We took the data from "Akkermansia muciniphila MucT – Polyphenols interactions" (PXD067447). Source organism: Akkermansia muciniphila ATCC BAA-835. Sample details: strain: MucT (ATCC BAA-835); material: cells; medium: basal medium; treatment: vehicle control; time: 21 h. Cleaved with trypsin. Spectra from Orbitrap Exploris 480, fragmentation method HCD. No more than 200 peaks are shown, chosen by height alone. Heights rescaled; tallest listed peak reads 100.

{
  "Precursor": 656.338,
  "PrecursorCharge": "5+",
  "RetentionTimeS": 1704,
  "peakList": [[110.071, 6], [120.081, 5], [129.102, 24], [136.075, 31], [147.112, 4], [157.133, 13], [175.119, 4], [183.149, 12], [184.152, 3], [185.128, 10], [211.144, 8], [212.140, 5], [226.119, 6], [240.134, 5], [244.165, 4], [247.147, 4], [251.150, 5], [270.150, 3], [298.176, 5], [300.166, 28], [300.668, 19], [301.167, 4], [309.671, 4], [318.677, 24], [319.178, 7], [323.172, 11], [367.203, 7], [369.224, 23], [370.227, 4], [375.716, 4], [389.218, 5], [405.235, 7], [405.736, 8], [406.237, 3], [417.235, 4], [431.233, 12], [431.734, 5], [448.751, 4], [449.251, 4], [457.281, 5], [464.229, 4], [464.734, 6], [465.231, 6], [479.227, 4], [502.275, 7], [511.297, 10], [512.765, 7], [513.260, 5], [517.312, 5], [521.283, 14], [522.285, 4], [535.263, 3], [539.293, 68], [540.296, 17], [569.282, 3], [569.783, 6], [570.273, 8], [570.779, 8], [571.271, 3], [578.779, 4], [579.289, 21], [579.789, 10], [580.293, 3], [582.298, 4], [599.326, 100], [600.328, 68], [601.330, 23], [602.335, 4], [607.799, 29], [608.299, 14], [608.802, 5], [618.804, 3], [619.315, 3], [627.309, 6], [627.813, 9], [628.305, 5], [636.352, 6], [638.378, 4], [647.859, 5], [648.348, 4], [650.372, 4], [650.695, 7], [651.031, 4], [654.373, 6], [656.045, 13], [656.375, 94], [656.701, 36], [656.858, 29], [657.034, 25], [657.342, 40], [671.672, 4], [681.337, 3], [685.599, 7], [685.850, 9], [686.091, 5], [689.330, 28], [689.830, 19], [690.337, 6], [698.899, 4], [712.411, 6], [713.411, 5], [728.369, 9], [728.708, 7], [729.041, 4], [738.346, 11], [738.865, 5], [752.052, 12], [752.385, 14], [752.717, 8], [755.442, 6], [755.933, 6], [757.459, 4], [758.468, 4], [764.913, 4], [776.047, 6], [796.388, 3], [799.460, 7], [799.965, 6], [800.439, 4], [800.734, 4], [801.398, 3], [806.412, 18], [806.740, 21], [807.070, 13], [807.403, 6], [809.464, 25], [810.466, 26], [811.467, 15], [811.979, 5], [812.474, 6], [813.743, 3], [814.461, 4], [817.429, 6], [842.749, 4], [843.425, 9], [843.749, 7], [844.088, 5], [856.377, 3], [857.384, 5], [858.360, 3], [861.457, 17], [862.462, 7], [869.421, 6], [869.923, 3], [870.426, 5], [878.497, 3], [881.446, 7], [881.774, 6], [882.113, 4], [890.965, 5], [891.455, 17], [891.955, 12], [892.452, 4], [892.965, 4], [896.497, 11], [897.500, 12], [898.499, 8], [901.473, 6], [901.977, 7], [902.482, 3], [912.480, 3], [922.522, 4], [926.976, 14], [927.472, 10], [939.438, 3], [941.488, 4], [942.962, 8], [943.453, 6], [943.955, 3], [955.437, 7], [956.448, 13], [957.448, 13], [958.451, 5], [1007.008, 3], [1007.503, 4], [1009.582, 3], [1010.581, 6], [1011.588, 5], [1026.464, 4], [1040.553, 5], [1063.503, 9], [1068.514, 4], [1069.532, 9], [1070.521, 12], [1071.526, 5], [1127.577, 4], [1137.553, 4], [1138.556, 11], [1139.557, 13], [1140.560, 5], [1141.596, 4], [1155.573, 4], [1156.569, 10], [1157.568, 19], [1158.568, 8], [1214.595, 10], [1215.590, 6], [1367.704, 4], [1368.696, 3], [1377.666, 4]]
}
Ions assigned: {"110.071": "imm(H)", "120.081": "imm(F)", "129.102": "y1-H2O", "136.075": "imm(Y)", "147.112": "y1", "270.150": "b5++", "309.671": "b6-H2O++", "318.677": "b6++", "319.178": "b6++ isotope", "323.172": "internal PPQ", "367.203": "b7++", "389.218": "y4", "431.233": "b8++", "431.734": "b8++ isotope", "464.734": "y8-H2O++", "465.231": "y8-NH3++", "511.297": "a5", "512.765": "b9++", "517.312": "y5", "521.283": "b5-H2O", "522.285": "b5-H2O isotope", "539.293": "b5", "540.296": "b5 isotope", "579.289": "y10++", "579.789": "y10++ isotope", "580.293": "y10++ 2nd isotope", "607.799": "y11++", "608.299": "y11++ isotope", "608.802": "y11++ 2nd isotope", "619.315": "b6-NH3", "636.352": "b6", "654.373": "y6", "671.672": "y17+++", "689.330": "y12++", "689.830": "y12++ isotope", "690.337": "y12++ 2nd isotope", "728.369": "y19+++", "728.708": "y19+++ isotope", "729.041": "y19+++ 2nd isotope", "738.865": "y13++", "752.052": "y20+++", "752.385": "y20+++ isotope", "752.717": "y20+++ 2nd isotope", "806.412": "y21+++", "806.740": "y21+++ isotope", "807.070": "y21+++ 2nd isotope", "807.403": "y21+++ 3rd isotope", "817.429": "y7", "861.457": "b8", "862.462": "b8 isotope", "869.421": "y15++", "869.923": "y15++ isotope", "870.426": "y15++ 2nd isotope", "881.446": "y23+++", "881.774": "y23+++ isotope", "882.113": "y23+++ 2nd isotope", "901.473": "b16++", "901.977": "b16++ isotope", "902.482": "b16++ 2nd isotope", "942.962": "y16++", "1007.008": "y17++", "1007.503": "y17++ isotope", "1127.577": "y20++", "1139.557": "y10-H2O", "1140.560": "y10-H2O isotope", "1157.568": "y10", "1158.568": "y10 isotope", "1214.595": "y11", "1215.590": "y11 isotope", "1377.666": "y12"}
Shortlist:
- EGRPVPPQYAGLKFFNVYGPNEYHKGGQK	near certain, 99%
Theoretical neutral mass: 3276.6469 Da | Matched intensity: 37% | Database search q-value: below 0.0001 | Protein's organism: Akkermansia muciniphila | Precursor neutral mass: 3276.654 Da
Probably co-isolated: LAGNTMHMVLSPLPAQQR (3+), giving y1 175.119, b2 185.128, y4 502.275, y5 599.326, y6 712.411, y7 809.464, b8 856.377, y8 896.497, y9 1009.582, b11 1155.573